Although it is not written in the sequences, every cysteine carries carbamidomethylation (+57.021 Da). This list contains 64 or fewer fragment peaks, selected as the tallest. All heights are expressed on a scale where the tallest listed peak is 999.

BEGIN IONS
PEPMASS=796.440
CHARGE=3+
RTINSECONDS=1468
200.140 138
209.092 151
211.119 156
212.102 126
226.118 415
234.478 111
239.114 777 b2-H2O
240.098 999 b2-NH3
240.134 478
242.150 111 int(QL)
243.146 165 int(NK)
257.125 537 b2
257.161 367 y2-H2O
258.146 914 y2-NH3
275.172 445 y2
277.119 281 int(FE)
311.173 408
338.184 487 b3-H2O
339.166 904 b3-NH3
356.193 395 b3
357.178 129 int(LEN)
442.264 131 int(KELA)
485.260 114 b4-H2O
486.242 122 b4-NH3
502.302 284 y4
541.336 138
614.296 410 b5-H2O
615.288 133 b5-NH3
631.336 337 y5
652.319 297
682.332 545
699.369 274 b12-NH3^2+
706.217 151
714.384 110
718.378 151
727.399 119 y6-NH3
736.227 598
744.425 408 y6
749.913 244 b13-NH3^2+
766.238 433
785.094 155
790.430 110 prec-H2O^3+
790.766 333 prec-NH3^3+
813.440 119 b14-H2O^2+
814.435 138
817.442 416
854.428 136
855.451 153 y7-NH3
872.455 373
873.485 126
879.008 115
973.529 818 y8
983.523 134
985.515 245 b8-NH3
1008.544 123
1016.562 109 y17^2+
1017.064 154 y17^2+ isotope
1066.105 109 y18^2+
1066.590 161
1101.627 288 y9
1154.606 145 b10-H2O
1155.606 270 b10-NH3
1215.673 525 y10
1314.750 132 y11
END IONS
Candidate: QQVFEKELAVNKTQLENIQK
Assignment confidence: 99%
Other candidates: n/a
PTMs: none; Elemental formula: C105H175N29O34; From protein: Spectrin alpha chain, erythrocytic 1 (SPTA1, P02549); Position in protein: 623-642; Organism: Homo sapiens; Observed mass: 2386.298 Da

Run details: The biological material was derived from Homo sapiens. Sample conditions: material: lung tissue; clinical group: adjacent non-tumor lung; method: label-free LC-MS/MS, Q Exactive, basic reversed-phase fractionation; fraction: bRPLC fraction 06. The peptides come from proteins digested with trypsin. Fragmentation | HCD.